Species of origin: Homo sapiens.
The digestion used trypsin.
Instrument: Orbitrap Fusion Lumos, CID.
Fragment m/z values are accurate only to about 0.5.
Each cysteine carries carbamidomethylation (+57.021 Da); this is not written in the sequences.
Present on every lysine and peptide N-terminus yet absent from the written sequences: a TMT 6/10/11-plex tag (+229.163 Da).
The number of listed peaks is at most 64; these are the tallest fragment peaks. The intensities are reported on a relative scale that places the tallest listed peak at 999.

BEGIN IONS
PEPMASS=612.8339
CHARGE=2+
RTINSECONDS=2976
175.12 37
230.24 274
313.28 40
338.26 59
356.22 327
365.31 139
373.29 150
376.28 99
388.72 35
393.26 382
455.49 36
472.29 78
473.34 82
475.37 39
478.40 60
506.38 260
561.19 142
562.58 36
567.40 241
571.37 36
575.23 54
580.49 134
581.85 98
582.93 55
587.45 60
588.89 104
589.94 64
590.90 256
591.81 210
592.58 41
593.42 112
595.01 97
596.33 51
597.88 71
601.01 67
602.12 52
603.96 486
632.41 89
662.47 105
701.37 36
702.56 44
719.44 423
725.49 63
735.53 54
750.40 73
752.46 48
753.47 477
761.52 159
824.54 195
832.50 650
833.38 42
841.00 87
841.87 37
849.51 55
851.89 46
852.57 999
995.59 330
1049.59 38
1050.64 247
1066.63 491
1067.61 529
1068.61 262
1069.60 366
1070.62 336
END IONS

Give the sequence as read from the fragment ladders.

Converting the precursor at m/z 612.8339 (2+) to neutral mass gives 1223.653 Da.

y ladder, read from the C-terminal end, beginning with water plus a proton (19.018):
y1 175.12: +156.10 = R
y3 373.29: +198.17 = maybe P + T, or V + V; order not shown
y4 472.29: +99.00 = V
y5 632.41: +160.12 = C(+57.02)
y6 719.44: +87.03 = S
y7 832.50: +113.06 = L/I
From the end of the y ladder to the whole peptide (MH+): 392.16 = Y with the terminal +229.16

b ions read from the N-terminal end; the starting point is a proton (1.007):
b1 393.26: +392.25 = Y with the terminal +229.16
b2 506.38: +113.12 = L/I
b3 593.42: +87.04 = S
b4 753.47: +160.05 = C(+57.02)
b5 852.57: +99.10 = V
b7 1050.64: +198.07 = maybe P + T, or V + V; order not shown
Between the last b ion and the whole peptide (MH+ - H2O): 156.01 = R

Together the steps give YLSCV[198.07 Da]R, with each open stretch written as its mass. L stands for leucine or isoleucine, which have the same mass.

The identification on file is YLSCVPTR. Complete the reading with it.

- PT: calculated 198.100, observed 198.07
Whole peptide: calculated 1223.654 Da, measured 1223.653.

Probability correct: 99%
Fragment annotation:
y1	175.12
y3	373.29
y4	472.29
y5	632.41
y6	719.44
y7	832.50
b1	393.26
b2	506.38
b3	593.42
b4	753.47
b5	852.57
b7	1050.64
y3-NH3	356.22
y6-H2O	701.37
b4-H2O	735.53
a1	365.31
a2	478.40
a4	725.49
a5	824.54
precursor-H2O++	603.96
y7 M+1	833.38